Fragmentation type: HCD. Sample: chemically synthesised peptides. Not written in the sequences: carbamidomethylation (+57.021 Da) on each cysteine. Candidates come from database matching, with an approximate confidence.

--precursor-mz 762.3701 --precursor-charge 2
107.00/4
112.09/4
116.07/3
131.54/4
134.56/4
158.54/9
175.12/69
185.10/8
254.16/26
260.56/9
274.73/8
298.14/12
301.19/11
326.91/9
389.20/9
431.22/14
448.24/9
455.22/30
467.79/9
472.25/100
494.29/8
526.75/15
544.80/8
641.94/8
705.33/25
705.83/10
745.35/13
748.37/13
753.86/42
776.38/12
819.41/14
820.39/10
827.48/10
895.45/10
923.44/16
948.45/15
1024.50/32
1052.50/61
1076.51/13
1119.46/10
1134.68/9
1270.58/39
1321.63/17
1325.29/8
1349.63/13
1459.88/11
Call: PRGHQEAFEPAER [99%]
Modified residues: none | Formula: C65H98N22O21 | Intensity explained: 76%
Marked peaks: y1 at 175.12 | y4 at 472.25 | y6 at 748.37 | y7 at 819.41 | y8 at 948.45 | y9 at 1076.51 | y11 at 1270.58 | b2 at 254.16 | b4 at 448.24 | b6 at 705.33 | b7 at 776.38 | b8 at 923.44 | b9 at 1052.50 | b9 2+ at 526.75 | b12 at 1349.63 | y4-NH3 at 455.22 | b4-NH3 at 431.22 | a8 at 895.45 | a9 at 1024.50 | a12 at 1321.63 | precursor-NH3 2+ at 753.86 | internal EPA at 298.14 | immonium R-NH3 at 112.09